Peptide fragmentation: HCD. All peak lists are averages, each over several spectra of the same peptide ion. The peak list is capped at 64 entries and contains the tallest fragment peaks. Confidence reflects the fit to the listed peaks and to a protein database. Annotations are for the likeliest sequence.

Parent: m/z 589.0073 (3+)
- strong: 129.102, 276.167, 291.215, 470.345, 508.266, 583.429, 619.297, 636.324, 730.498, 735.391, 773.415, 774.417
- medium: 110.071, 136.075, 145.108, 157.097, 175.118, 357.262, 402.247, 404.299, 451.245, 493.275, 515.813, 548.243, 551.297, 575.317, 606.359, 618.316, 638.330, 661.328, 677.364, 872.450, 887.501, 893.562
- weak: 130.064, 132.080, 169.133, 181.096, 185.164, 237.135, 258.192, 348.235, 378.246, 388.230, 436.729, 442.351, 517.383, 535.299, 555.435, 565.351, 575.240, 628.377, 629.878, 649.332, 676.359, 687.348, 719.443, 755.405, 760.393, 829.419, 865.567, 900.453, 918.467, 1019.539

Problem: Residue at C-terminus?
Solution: The residue is lysine (K).

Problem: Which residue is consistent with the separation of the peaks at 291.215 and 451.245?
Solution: The peaks are 160.030 apart, matching cysteine (C) with carbamidomethylation with residue mass 160.031.

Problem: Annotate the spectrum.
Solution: 291.22 (y1 +K(itraq4)), 451.25 (y2 +C(cam)), 508.27 (y3 +G), 636.32 (y4 +Q), 735.39 (y5 +V), 872.45 (y6 +H), 436.73 (y6++), 258.19 (b1 +(itraq4)-L), 357.26 (b2 +V), 470.35 (b3 +L), 583.43 (b4 +I), 730.50 (b5 +F), 893.56 (b6 +Y), 515.81 (b7++ +H), 565.35 (b8++ +V), 618.32 (y4-H2O), 619.30 (y4-NH3), 442.35 (a3), 555.44 (a4), 865.57 (a6), 237.14 (internal HV), 110.07 (immonium H), 136.08 (immonium Y), 145.11 (whole tag)

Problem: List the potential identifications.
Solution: (itraq4)-LVLIFYHVQGC(cam)K(itraq4), 0.99

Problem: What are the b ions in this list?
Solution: b1, b2, b3, b4, b5, b6, b7 and b8.

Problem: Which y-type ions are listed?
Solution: y1, y2, y3, y4, y5 and y6.